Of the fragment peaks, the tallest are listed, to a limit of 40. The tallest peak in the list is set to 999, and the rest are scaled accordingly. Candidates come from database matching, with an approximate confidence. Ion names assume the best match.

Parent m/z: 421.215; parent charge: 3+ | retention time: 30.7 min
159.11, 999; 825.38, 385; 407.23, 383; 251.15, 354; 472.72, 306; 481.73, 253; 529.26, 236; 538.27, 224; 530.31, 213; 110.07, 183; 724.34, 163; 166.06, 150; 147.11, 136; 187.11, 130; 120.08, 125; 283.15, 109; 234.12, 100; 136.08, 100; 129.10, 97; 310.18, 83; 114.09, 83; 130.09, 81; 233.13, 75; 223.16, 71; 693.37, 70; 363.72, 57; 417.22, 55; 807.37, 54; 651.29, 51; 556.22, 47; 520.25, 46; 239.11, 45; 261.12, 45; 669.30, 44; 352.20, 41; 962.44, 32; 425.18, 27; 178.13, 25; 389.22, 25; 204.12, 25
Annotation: y1 +K 147.11 | y2 +Y 310.18 | y3 +P 407.23 | y3++ 204.12 | y4 +M 538.27 | y7 +TGE 825.38 | y8 +H 962.44 | y8++ 481.73 | b2 +SV 187.11 | y1-H2O 129.10 | y1-NH3 130.09 | y3-H2O 389.22 | y4-NH3++ 261.12 | y7-H2O 807.37 | y8-H2O++ 472.72 | y9-H2O++ 529.26 | a2 159.11 | internal IH-CO 223.16 | internal HT 239.11 | internal IH 251.15 | internal IHT 352.20 | internal HTGE 425.18 | imm H 110.07 | imm Y 136.08
Peptide matches: {"SVIHTGEMPYK": 0.99}
Molecular formula: C56H88N14O17S; Cleavages seen: 7 of 10; Precursor neutral mass: 1260.623 Da

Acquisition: In terms of species, the sample is from Homo sapiens. The spectra were recorded with HCD fragmentation.